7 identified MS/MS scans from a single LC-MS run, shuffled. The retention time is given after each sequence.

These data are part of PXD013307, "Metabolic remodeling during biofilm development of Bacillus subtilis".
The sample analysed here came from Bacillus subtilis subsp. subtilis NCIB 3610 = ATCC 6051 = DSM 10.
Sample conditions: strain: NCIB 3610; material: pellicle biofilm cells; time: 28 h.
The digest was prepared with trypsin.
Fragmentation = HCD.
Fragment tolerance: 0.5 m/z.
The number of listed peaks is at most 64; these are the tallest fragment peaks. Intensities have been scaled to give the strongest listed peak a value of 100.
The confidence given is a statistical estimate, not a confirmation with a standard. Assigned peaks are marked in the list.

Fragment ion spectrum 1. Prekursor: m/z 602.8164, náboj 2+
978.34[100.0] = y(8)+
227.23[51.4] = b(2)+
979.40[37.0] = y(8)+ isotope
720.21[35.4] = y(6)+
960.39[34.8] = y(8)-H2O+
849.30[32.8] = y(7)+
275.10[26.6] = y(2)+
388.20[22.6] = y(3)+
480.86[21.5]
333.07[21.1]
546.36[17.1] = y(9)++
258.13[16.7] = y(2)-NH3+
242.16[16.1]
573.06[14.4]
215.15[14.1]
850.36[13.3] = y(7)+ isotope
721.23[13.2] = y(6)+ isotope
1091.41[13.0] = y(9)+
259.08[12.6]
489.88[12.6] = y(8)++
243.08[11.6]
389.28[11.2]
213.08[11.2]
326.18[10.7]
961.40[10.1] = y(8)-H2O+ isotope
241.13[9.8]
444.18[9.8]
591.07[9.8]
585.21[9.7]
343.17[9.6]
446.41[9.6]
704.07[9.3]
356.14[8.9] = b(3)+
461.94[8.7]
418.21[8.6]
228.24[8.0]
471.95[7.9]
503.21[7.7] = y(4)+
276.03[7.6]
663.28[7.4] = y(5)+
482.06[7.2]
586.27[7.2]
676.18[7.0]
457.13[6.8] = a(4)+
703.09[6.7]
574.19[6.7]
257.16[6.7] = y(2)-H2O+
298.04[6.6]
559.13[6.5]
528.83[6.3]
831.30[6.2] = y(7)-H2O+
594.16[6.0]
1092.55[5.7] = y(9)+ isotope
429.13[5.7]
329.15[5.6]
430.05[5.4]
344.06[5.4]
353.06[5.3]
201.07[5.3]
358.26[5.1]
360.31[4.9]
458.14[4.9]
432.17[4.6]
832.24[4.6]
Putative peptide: LIEEGC[+57.0215]DIKK
Est. probability: 0.99
Recorded at 28.9 min

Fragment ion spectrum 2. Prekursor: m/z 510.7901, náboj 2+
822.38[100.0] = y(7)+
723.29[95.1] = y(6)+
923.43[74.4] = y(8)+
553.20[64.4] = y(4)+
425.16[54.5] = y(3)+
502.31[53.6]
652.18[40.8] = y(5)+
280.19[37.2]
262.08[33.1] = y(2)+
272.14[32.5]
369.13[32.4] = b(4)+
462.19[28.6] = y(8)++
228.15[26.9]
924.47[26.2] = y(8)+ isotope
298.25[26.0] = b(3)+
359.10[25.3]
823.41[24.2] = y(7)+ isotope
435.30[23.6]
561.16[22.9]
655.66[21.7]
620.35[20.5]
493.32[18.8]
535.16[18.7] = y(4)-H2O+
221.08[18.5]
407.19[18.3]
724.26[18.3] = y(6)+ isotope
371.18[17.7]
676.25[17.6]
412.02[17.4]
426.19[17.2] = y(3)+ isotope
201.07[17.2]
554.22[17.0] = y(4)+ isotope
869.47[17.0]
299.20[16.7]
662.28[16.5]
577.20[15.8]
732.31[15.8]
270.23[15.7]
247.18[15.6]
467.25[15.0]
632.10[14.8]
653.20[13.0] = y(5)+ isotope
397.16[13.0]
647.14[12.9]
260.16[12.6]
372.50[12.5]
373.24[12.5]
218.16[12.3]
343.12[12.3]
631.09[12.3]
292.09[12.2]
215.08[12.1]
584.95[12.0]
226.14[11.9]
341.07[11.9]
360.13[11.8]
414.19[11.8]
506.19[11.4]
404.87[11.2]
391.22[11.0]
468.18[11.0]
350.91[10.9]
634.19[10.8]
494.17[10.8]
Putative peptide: PTVAVKYDK
Est. probability: 0.99
Recorded at 26.1 min

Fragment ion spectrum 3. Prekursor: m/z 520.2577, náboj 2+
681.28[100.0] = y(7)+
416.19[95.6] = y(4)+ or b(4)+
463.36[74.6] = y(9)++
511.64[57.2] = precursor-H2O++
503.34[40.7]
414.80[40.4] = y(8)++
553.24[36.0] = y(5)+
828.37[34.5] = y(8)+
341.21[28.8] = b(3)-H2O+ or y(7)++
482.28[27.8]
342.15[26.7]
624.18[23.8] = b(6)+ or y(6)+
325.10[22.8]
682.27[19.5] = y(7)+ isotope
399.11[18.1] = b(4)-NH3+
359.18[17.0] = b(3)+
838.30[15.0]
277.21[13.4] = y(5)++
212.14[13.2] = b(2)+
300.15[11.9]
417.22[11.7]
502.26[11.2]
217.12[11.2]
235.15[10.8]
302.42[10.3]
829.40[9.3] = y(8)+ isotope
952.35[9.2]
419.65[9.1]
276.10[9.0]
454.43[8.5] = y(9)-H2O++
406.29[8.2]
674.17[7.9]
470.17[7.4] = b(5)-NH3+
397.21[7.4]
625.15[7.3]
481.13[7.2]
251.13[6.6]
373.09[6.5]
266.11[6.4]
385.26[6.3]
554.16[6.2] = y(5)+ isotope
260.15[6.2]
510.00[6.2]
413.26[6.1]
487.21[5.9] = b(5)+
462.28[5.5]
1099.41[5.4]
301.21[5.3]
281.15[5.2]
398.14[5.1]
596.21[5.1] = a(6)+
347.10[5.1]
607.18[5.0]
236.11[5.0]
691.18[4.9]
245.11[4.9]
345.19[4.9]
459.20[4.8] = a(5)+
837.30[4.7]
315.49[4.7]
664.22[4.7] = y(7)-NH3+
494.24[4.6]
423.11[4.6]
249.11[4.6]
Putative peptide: NPFGAHPSGR
Est. probability: 0.99
Recorded at 35.1 min

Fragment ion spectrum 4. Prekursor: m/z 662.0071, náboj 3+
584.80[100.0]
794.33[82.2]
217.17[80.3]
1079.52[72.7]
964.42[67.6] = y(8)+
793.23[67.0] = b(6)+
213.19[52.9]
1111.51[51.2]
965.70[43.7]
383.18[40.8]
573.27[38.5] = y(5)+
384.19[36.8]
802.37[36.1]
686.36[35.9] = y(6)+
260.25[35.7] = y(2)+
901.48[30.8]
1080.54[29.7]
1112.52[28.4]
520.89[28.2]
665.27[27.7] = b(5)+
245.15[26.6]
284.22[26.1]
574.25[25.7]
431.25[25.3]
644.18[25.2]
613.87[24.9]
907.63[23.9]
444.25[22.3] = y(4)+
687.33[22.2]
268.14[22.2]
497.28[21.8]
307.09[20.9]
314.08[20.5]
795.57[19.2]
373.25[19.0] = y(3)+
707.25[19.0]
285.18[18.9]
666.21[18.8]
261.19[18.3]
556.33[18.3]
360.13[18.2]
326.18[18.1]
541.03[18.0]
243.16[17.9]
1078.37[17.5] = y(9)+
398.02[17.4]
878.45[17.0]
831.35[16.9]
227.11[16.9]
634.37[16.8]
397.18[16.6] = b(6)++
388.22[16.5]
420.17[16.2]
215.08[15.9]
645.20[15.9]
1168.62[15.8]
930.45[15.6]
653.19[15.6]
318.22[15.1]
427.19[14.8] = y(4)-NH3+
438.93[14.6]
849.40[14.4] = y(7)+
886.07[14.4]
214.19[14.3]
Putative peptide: TDRYEQINDYIEALLK
Est. probability: 0.99
Recorded at 58.4 min

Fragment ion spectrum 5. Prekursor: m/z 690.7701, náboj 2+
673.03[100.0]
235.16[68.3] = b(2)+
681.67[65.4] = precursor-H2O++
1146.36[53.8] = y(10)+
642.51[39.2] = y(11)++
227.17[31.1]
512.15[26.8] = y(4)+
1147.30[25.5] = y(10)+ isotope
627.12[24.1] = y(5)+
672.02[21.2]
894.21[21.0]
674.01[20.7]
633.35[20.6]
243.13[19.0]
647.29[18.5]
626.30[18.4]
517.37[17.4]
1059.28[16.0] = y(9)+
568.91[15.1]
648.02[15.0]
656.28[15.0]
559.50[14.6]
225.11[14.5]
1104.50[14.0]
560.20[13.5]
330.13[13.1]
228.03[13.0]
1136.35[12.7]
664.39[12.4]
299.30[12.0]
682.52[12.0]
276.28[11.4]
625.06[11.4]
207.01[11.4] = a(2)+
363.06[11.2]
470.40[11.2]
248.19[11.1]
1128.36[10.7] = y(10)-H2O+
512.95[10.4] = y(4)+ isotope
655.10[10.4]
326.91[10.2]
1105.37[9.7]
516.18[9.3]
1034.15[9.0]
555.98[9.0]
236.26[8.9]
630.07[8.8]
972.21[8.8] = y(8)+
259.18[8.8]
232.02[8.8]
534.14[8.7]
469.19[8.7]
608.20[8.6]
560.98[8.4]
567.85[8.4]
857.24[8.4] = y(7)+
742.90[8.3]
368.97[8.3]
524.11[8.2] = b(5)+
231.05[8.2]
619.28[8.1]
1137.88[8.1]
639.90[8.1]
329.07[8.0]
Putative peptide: PHSSDDDDSSYR
Est. probability: 0.99
Recorded at 17.4 min

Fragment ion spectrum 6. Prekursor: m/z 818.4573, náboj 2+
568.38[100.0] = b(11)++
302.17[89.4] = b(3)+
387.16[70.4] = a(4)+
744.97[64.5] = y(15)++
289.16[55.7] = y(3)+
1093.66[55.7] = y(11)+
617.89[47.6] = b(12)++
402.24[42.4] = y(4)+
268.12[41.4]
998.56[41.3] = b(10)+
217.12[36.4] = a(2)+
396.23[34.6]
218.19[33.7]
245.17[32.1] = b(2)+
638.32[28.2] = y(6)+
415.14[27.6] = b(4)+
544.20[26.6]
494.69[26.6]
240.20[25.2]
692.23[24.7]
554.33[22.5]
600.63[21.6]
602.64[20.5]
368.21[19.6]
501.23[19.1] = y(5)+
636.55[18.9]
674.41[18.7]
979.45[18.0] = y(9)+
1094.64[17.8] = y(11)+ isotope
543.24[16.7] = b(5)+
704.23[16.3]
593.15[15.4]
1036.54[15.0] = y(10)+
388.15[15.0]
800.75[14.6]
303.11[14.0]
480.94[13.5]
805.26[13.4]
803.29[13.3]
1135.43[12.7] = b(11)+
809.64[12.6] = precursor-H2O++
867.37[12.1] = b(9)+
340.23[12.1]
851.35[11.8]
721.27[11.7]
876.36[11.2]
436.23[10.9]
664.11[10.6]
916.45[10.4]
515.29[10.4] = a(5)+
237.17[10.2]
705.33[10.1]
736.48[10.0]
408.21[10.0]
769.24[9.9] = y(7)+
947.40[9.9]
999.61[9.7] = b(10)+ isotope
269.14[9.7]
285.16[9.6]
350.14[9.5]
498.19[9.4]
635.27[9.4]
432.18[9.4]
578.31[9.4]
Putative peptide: FPGIQGGPLMHVIAAK
Est. probability: 0.99
Recorded at 54.3 min

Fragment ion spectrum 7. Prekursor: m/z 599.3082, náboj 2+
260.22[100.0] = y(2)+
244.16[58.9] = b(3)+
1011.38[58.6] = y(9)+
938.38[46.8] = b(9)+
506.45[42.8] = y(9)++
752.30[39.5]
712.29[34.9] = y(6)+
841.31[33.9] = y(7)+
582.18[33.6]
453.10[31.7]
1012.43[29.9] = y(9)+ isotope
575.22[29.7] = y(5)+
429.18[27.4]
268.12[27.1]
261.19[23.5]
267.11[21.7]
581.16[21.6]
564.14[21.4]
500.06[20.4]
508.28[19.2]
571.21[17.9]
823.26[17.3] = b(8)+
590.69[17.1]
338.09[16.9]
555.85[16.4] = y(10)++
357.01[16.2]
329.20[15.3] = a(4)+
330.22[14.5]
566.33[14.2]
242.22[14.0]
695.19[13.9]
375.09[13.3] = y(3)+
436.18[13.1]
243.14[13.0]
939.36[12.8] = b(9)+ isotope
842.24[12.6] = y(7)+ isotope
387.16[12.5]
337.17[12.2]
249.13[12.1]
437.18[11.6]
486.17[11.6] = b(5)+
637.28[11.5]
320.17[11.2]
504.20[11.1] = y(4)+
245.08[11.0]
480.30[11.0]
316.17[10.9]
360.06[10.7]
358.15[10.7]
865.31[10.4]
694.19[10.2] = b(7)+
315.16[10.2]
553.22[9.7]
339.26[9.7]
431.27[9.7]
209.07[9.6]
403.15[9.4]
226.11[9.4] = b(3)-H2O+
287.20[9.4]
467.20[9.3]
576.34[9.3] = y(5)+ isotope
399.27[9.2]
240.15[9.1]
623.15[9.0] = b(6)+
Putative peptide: SVGIEHAEDLK
Est. probability: 0.99
Recorded at 33.6 min